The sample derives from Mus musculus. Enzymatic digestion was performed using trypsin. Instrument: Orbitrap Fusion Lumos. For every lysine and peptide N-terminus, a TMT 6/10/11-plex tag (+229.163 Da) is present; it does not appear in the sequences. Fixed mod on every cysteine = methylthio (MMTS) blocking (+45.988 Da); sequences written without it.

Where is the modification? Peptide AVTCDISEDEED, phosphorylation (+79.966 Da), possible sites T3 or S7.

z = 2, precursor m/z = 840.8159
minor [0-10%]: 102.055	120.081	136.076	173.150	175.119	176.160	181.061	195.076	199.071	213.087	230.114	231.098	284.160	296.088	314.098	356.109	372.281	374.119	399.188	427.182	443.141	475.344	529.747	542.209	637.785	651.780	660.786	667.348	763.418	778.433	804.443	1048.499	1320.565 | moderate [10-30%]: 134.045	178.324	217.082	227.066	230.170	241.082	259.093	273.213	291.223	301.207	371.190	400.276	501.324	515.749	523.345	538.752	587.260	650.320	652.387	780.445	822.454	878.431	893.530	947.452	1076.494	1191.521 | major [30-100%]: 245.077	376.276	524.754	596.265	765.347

Agreement with b_3 at 501.324, b_4 at 650.320 and b_5 at 765.347 is found for S7 but not for T3. S7 bears the modification, and the peptide is AVTCDIS[+79.9663]EDEED.

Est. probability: 99%
Fragment annotation: 134.045 = y_1 | 301.207 = b_1 | 400.276 = b_2 | 501.324 = b_3 | 650.320 = b_4 | 765.347 = b_5 | 878.431 = b_6 | 245.077 = y_2-H2O | 374.119 = y_3-H2O | 947.452 = b_7-H3PO4 | 1076.494 = b_8-H3PO4 | 1191.521 = b_9-H3PO4 | 1320.565 = b_10-H3PO4 | 273.213 = a_1 | 372.281 = a_2 | 102.055 = Imm-E | 230.170 = tag ion